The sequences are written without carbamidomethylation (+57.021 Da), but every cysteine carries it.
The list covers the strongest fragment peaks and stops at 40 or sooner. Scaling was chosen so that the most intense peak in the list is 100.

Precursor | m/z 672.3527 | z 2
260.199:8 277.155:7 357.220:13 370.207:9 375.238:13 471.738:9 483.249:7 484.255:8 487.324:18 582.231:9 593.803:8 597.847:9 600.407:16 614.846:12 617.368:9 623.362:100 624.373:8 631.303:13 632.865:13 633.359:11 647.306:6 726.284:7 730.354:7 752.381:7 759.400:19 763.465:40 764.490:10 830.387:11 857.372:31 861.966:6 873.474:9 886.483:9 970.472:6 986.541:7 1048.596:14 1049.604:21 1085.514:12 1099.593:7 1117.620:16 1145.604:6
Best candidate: KS(ph)DGIYIINLK 0.99
PTMs: phosphorylation on S2
Explained intensity: 57%
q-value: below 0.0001
Neutral mass: 1342.691 Da
Order taken from the database: K1-S2, D3-I5, L10-K11
Assignments:
m/z 260.199: y2+
m/z 487.324: y4+
m/z 600.407: y5+
m/z 763.465: y6+
m/z 1048.596: y9+
m/z 857.372: b7+
m/z 970.472: b8+
m/z 357.220: y3-NH3+
m/z 1117.620: y10-H3PO4+
m/z 483.249: b5-H3PO4+
m/z 726.284: b6-H2O+
m/z 759.400: b7-H3PO4+
m/z 986.541: b9-H3PO4+
m/z 1099.593: b10-H3PO4+
m/z 623.362: prec-H3PO4++
m/z 277.155: int IY

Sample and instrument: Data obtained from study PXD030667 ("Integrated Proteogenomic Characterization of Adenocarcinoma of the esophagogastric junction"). Sample from Homo sapiens. Proteins were cut into peptides with trypsin. Mass spectrometer: autoflex.